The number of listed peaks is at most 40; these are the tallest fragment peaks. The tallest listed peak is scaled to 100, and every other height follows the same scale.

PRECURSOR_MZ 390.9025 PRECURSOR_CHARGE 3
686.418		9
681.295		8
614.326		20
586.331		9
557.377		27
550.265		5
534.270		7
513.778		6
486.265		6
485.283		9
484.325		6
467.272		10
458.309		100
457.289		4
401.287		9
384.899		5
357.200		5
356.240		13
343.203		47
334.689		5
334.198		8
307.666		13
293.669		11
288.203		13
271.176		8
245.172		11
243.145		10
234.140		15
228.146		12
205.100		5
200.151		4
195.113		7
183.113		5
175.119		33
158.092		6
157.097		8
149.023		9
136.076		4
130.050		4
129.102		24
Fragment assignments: internal VG-CO (129.102); internal VG (157.097); y1-NH3 (158.092); y1 (175.119); a2 (200.151); b2 (228.146); b4-H2O++ (234.140); b4++ (243.145); y2-NH3 (271.176); y2 (288.203); b5++ (307.666); b3 (356.240); b6++ (357.200); parent-H2O+++ (384.899); y3 (401.287); a4 (457.289); y4 (458.309); b4-H2O (467.272); b4 (485.283); y5 (557.377); a5 (586.331); b5 (614.326); y6 (686.418)
Peptide: RAKEEVGLLR
Certainty: very strong
Runners-up: none close
Calculated monoisotopic mass: 1169.6881 Da; Precursor error: -2.0 ppm; Cleavages seen: 8 of 9; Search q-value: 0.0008; Source protein: Serine-protein kinase ATM (ATM, Q13315); Location: 2419-2428; Species: Homo sapiens

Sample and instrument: The sample derives from Homo sapiens. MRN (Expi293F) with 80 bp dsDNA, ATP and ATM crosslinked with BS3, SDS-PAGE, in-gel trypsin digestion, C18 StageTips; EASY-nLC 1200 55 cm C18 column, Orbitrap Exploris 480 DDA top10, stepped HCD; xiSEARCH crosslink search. Conditions of this sample: material: purified recombinant MRN complex with ATM and DNA; strain: Expi293F (expression host); treatment: BS3 crosslinking with 80 bp dsDNA, ATP and ATM; extract: in-gel trypsin digest. Digest: trypsin. Run on Orbitrap Exploris 480. Multiply charged fragments may be listed at their singly charged m/z, since the data were charge-deconvoluted.